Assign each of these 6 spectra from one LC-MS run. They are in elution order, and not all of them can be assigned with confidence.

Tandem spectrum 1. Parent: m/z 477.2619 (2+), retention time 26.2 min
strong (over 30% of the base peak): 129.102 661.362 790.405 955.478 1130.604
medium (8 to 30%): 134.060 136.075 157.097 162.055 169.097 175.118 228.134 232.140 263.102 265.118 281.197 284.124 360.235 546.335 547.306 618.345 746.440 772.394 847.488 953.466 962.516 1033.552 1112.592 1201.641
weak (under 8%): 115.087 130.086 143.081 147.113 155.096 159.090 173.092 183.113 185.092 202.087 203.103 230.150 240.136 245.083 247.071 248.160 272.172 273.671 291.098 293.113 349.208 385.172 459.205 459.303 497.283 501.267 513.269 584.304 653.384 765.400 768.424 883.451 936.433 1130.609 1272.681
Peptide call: no confident match
Neutral mass: 952.509 Da

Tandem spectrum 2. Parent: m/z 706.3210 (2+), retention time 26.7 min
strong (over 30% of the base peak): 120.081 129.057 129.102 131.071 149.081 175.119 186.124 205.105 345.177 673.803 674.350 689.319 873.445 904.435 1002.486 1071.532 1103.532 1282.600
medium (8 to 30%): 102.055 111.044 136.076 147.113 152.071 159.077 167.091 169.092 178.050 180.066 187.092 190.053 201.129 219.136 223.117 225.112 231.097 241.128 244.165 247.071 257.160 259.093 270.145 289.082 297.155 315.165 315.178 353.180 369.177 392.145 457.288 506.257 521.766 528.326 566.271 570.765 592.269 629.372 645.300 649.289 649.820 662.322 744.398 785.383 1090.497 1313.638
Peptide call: SSFGETEPASNGTK
Reliability: 0.85
Formula: C58H90N16O25
Calculated monoisotopic mass: 1410.6263 Da
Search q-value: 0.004
Neutral mass: 1410.627 Da
Order not fixed by the main ion series: S1-F3, G4-E5, T6-E7, P8-A9, S10-T13
What each peak is: 102.055 (imm E), 120.081 (imm F), 129.102 (y1-18), 147.113 (y1), 506.257 (y5), 674.350 (y7), 785.383 (y8-18), 904.435 (y9), 1090.497 (y11)

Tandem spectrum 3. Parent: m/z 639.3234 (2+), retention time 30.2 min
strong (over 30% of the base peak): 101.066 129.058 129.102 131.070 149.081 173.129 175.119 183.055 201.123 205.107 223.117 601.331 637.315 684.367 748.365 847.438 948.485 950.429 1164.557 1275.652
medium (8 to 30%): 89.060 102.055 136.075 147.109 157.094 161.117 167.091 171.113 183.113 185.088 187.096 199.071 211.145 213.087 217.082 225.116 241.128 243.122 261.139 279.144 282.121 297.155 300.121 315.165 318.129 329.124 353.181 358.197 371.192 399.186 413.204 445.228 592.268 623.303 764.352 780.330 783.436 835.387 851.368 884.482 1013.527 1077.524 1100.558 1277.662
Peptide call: LSEELATPFDR
Reliability: 0.25
Next best: VTEVYELPDGR [0.20]
Neutral mass: 1276.632 Da
What each peak is, assuming the first: 102.055 (imm E), 173.129 (a2), 175.119 (y1), 183.113 (b2-18), 201.123 (b2), 948.485 (y8), 1077.524 (y9), 1164.557 (y10)

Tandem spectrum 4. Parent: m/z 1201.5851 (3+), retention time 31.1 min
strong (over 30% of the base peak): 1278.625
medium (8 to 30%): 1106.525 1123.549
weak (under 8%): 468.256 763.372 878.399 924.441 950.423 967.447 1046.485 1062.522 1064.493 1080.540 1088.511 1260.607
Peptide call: no peptide assigned
Neutral mass: 3601.733 Da

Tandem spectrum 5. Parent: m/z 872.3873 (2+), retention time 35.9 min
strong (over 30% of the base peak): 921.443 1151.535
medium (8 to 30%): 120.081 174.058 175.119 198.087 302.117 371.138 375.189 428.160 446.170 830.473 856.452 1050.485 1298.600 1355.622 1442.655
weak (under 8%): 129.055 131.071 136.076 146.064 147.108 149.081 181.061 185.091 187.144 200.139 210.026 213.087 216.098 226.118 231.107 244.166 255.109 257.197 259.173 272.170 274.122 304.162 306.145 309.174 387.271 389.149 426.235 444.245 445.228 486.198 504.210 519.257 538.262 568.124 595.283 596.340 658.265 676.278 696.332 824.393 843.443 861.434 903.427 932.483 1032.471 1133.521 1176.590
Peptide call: no reliable match
Neutral mass: 1742.760 Da

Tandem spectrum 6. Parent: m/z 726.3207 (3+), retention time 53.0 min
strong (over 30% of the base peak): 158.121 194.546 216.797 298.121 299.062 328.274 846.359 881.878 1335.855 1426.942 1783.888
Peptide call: unknown
Neutral mass: 2175.940 Da

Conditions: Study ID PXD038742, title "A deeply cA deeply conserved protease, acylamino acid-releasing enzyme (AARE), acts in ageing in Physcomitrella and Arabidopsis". Recorded for this sample: organism: Physcomitrella patens. Protein digestion was performed with trypsin. Spectra were acquired on Q Exactive.